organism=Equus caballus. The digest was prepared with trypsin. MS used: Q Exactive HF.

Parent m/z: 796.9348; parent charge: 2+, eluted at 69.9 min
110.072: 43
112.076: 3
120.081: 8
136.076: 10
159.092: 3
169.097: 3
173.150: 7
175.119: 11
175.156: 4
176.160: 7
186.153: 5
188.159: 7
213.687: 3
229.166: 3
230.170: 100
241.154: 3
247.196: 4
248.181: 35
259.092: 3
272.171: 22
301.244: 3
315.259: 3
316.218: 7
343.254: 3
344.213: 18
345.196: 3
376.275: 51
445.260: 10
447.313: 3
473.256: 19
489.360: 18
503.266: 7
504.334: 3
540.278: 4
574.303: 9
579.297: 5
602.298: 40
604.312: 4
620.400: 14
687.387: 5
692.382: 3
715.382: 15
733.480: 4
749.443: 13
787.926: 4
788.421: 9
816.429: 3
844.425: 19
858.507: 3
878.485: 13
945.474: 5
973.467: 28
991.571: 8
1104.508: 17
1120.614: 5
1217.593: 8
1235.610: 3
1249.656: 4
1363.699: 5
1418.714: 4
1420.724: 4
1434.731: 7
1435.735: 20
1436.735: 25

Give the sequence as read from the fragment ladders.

The precursor sits at m/z 796.9348 with charge 2+, so the neutral mass is 1591.855 Da.

Start at 19.018 (water plus a proton) and follow the y series from the C-terminus:
y1 376.275: +357.257 = K(+229.16)
y2 489.360: +113.085 = L/I
y3 620.400: +131.040 = M
y4 749.443: +129.043 = E
y5 878.485: +129.042 = E
y6 991.571: +113.086 = L/I
y7 1120.614: +129.043 = E
y8 1249.656: +129.042 = E
What is left from the last y ion to MH+: 343.21 = N with the terminal +229.16

b ladder, starting at 1.007 for a proton, read from the N-terminus:
b1 344.213: +343.206 = N with the terminal +229.16
b2 473.256: +129.043 = E
b3 602.298: +129.042 = E
b4 715.382: +113.084 = L/I
b5 844.425: +129.043 = E
b6 973.467: +129.042 = E
b7 1104.508: +131.041 = M
b8 1217.593: +113.085 = L/I
The whole peptide (MH+ - H2O) lies 357.26 above the last b ion, matching K(+229.16)

matched_peptide = [+229.1629]-NEEIEEMLK[+229.1629]; calculated_mass = 1591.853 Da. Note that the steps do not separate L from I.

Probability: 0.99
Peak labels: [(230.170, "tag ion"), (259.092, "internal-EE"), (316.218, "a1"), (344.213, "b1"), (376.275, "y1"), (445.260, "a2"), (473.256, "b2"), (489.360, "y2"), (574.303, "a3"), (602.298, "b3"), (620.400, "y3"), (687.387, "a4"), (715.382, "b4"), (749.443, "y4"), (787.926, "parent-H2O²⁺"), (788.421, "parent-NH3²⁺"), (816.429, "a5"), (844.425, "b5"), (878.485, "y5"), (945.474, "a6"), (973.467, "b6"), (991.571, "y6"), (1104.508, "b7"), (1120.614, "y7"), (1217.593, "b8"), (1249.656, "y8")]